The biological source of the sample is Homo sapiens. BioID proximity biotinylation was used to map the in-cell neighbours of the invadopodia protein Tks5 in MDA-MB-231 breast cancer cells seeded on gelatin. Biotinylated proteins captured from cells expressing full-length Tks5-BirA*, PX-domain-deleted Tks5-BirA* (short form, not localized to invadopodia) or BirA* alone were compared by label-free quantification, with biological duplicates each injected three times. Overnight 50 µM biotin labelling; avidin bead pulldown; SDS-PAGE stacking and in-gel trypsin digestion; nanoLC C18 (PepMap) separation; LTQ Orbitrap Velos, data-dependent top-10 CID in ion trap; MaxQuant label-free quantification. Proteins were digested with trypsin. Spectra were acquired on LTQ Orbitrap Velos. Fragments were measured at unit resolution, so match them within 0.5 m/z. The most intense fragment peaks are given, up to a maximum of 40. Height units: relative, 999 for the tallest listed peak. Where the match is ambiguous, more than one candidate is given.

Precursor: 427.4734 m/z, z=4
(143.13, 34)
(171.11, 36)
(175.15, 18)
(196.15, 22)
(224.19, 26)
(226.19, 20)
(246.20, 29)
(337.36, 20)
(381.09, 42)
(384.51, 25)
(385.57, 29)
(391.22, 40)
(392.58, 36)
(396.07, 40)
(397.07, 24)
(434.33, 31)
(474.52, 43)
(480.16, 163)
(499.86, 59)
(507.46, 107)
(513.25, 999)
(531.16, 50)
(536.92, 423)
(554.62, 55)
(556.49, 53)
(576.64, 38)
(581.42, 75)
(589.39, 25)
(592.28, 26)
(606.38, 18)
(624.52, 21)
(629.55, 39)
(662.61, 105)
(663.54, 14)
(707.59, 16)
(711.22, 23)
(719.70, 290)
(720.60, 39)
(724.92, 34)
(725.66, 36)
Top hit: VAVND(cam)AHLLQYNHR 50%; or VAVNDAHLLQYNH(cam)R 20%; or VAVNDAH(cam)LLQYNHR 15%; or another sequence or form 15%
These differ only in where the modification sits.
Taxon: Homo sapiens
Interpreted peaks (top candidate): 513.25 y12³⁺, 536.92 y13³⁺, 719.70 y11²⁺, 480.16 y11³⁺, 662.61 y10²⁺, 171.11 b2, 143.13 a2, 589.39 y4, 175.15 y1